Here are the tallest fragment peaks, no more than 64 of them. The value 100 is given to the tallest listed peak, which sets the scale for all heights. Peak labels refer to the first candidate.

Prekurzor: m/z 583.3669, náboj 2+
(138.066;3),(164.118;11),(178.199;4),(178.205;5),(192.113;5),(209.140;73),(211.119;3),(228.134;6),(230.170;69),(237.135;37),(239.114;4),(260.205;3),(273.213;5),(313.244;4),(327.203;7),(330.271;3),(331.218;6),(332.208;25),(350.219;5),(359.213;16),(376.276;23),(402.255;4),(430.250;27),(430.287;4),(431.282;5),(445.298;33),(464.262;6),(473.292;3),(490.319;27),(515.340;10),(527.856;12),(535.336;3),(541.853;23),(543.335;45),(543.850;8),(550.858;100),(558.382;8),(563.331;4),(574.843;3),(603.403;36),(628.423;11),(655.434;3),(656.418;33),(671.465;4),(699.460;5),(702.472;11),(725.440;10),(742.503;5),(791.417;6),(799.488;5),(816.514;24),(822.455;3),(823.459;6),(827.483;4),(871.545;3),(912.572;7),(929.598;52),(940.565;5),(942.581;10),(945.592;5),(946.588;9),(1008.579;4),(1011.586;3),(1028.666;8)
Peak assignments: 376.276 is y1, 490.319 is y2, 603.403 is y3, 702.472 is y4, 816.514 is y5, 929.598 is y6, 1028.666 is y7, 237.135 is b2, 350.219 is b3, 464.262 is b4, 563.331 is b5, 473.292 is y2-NH3, 799.488 is y5-NH3, 912.572 is y6-NH3, 332.208 is b3-H2O, 209.140 is a2, 535.336 is a5, 327.203 is int. VLN, 230.170 is tag ion
Assignment: HVLNVLNK[TMT6plex] (99%)
Elemental formula: C50[13C]4H93N14[15N]O13
Monoisotopic mass: 1164.7182 Da
Mass error: +0.9 ppm
Explained intensity: 46%
Bonds covered: 7 of 7
Precursor neutral mass: 1164.719 Da
Residues the ladder does not order: none

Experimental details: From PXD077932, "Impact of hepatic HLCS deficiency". Taxon: Mus musculus. Experimental condition: run type: fraction series; material: liver; genotype: Hlcs floxed; time: 24 h fasted; tmt mix: eGFP-injected control and iCre-injected Hlcs liver knockout; fraction: 6. Proteolytic enzyme: trypsin. Instrument: Orbitrap Fusion Lumos (fragmentation by HCD).